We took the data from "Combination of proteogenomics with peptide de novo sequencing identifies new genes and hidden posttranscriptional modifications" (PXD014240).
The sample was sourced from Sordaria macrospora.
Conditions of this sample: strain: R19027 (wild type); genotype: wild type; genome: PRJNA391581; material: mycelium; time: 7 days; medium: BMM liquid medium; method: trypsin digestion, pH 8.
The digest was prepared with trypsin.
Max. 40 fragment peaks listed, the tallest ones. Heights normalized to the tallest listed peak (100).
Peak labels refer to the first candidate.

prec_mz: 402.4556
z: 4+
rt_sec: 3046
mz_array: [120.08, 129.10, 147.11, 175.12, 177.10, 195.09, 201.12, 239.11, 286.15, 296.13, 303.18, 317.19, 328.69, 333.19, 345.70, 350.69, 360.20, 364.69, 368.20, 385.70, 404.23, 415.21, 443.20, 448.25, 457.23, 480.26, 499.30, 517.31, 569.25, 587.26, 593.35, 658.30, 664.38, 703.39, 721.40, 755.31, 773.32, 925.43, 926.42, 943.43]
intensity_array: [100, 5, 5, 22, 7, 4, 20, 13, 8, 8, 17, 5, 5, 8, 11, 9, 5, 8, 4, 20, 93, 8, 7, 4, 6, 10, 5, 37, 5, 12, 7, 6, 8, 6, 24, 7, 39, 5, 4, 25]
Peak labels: 175.12 is y1; 303.18 is y2; 404.23 is y3; 517.31 is y4; 664.38 is y5; 721.40 is y6; 239.11 is b2; 296.13 is b3; 443.20 is b4; 587.26 is b6; 658.30 is b7; 773.32 is b8; 943.43 is b10; 499.30 is y4-H2O; 703.39 is y6-H2O; 569.25 is b6-H2O; 755.31 is b8-H2O; 415.21 is a4; 120.08 is immonium F
Sequence: THGFSGADLGFITQR
Confidence in the match: 0.99
Chemical formula: C71H107N21O22
Monoisotopic mass: 1605.7900 Da
Mass error: +2.1 ppm
Matched intensity: 73%
Bond coverage: 12 of 14
Measured neutral mass: 1605.793 Da
Order not fixed by the main ion series: T1-H2, S5-G6